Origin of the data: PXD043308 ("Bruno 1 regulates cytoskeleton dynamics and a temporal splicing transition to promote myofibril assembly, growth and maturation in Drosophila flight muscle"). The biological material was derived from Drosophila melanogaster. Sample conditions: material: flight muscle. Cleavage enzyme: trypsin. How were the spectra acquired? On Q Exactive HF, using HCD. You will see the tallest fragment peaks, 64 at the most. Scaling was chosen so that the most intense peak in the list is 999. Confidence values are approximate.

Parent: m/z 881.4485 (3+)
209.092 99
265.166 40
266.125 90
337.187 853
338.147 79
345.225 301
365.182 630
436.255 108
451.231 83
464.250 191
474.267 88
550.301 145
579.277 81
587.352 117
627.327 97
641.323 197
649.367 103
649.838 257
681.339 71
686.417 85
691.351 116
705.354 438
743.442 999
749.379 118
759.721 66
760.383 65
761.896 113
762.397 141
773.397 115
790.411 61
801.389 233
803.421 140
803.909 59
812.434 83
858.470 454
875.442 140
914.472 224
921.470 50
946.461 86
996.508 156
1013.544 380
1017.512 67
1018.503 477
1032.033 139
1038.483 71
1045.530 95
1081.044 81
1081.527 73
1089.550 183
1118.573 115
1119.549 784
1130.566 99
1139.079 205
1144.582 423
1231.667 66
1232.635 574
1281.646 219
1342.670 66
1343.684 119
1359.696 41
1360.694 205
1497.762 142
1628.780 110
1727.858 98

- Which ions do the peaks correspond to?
  b2 (209.09), a4 (337.19), y3 (345.23), b4 (365.18), a5 (436.26), b5 (464.25), y4 (474.27), b6 (579.28), y5 (587.35), y6 (686.42), y7 (743.44), parent-18^3 (875.44), y9 (1017.51), y19-18^2 (1081.04), y19-17^2 (1081.53), y10 (1118.57), y20-18^2 (1130.57), y12-17 (1342.67), y12 (1359.70)

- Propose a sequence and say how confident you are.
  1. [-17.0265]-QPGVVDAHLVM[+15.9949]HQLTC[+57.0215]NGVLEGIR - secure, 98%

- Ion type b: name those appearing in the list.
  b2, b4, b5 and b6.

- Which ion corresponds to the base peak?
  That's y7 at m/z 743.442, in other words the last 7 residues (GVLEGIR), charge 1+.